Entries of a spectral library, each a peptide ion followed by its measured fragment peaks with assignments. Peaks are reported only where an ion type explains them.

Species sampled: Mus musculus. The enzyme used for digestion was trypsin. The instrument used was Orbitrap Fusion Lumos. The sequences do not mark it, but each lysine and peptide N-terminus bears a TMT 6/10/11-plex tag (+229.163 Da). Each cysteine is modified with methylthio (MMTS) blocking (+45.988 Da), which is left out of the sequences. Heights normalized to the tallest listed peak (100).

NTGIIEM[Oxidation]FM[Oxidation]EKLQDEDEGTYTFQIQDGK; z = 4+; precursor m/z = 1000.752
101.071 5 imm Q
120.081 32 imm F
136.076 26 imm Y
214.155 5 int LQ-28
221.128 13 int TF-28
227.066 4 int DE-18
230.170 34 cleaved tag
231.113 3 int TF-18
237.123 6 int TY-28
242.150 6 int LQ
245.077 5 int DE
247.108 4 int TY-18
249.123 7 int TF
265.118 7 int TY
276.134 17 int FQ
277.085 6 int EM[Oxidation]
302.098 3 int DEG
329.690 7 y4-18^2+
344.213 7 b1
376.276 18 y1
377.182 5 int TFQ
390.170 3 int IEM[Oxidation]
433.297 100 y2
445.261 6 b2
450.261 4 y6-18^2+
502.283 11 b3
530.312 3 y3-18
548.324 66 y3
587.372 10 a4
615.367 37 b4
658.372 9 y4-18
659.357 20 y4-17
676.383 94 y4
700.456 4 a5
728.451 31 b5
789.467 49 y5
857.493 23 b6
892.971 15 b11^2+
893.472 19 b11^2+ iso1
900.500 11 y6-17
917.522 26 y6
940.529 5 b7-64
949.516 10 b12^2+
950.016 18 b12^2+ iso1
1004.528 10 b7
1013.542 10 b13^2+
1014.042 15 b13^2+ iso1
1064.594 13 y7
1071.055 6 b14^2+
1071.558 13 b14^2+ iso1
1165.641 9 y8
1193.088 3 b16^2+
1327.640 6 b19-18^2+
1336.645 4 b19^2+
Confidence: 99%

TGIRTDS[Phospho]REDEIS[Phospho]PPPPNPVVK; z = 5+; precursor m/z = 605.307
102.055 4 imm E
230.170 27 cleaved tag
309.156 14 int PPN
336.236 11 y4^2+
376.276 59 y1
406.208 9 int PPPN
437.253 8 b6^2+
475.344 100 y2
480.894 4 b10^3+
503.262 7 int PPPPN
523.908 10 b11^3+
574.412 18 y3
671.465 31 y4
671.848 11 b10-98^2+
720.837 6 b10^2+
736.370 6 b11-98^2+
785.358 7 b11^2+
785.508 3 y5
841.901 3 b12^2+
873.498 3 b6
876.410 28 b13-98^2+
924.937 3 b14-98^2+
Confidence: 98%

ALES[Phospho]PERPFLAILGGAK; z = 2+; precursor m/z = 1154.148
120.081 14 imm F
230.170 100 cleaved tag
273.213 14 a1
301.207 23 b1
376.276 40 y1
414.292 10 b2
447.313 7 y2
504.334 14 y3
543.334 15 b3
561.356 31 y4
612.355 34 b4-98
674.440 21 y5
799.484 18 y13^2+
838.449 7 b6-98
858.560 8 y7
994.552 9 b7-98
1215.764 13 y10
1371.864 7 y11
1372.867 8 y11 iso1
Confidence: 99%

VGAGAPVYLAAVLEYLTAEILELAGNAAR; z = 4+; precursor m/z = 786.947
102.055 4 imm E
136.075 60 imm Y
169.133 5 int PV-28
175.119 11 y1
185.128 3 int LA
197.128 8 int PV
199.181 3 int IL-28
201.087 4 int AE
213.160 6 int VL
215.139 7 int LT
227.175 4 int IL
230.170 13 cleaved tag
242.150 6 int AAV
243.109 3 int AGN
243.134 18 int LE
246.156 6 y2
249.159 5 int YL-28
265.118 3 int EY-28
277.155 8 int YL
293.113 3 int EY
302.135 6 int TAE
314.145 3 int AGNA
314.171 4 int AEI
317.193 8 y3
342.205 5 int VLE
348.191 4 int YLA
355.234 3 int LAAV
356.218 3 int EIL
360.192 7 int PVY
378.202 5 int YLT
406.197 9 int LEY
413.239 3 int AVLE
415.218 4 int LTAE
427.255 3 int AEIL
431.235 7 y4
457.299 3 b3
471.226 3 y5-17
488.257 58 y5
514.318 6 b4
557.361 4 a5
559.295 48 y6
585.356 64 b5
672.379 34 y7
682.410 4 b6
753.483 7 a7
781.477 100 b7
784.393 3 y8-17
801.421 44 y8
914.505 38 y9
944.540 68 b8
1027.589 15 y10
1057.624 8 b9
1128.659 5 b10
1156.632 17 y11
1199.698 8 b11
1227.668 10 y12
1298.769 4 b12
1328.715 16 y13
1441.800 6 y14
Confidence: 99%

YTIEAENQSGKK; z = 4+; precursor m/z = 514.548
102.055 15 imm E
230.170 100 cleaved tag
367.270 5 y2^2+
376.276 47 y1
393.233 9 b1
395.781 28 y3^2+
439.297 60 y4^2+
476.271 7 b2-18
494.281 48 b2
494.323 5 y5-18^2+
494.814 12 y5-17^2+
503.327 24 y5^2+
551.836 10 y6-17^2+
560.348 26 y6^2+
579.370 6 a3
607.365 43 b3
615.865 6 y7-18^2+
616.356 15 y7-17^2+
624.870 6 y7^2+
660.388 6 y8^2+
708.414 6 a4
736.409 61 b4
807.446 29 b5
908.491 4 a6
936.488 10 b6
Confidence: 99%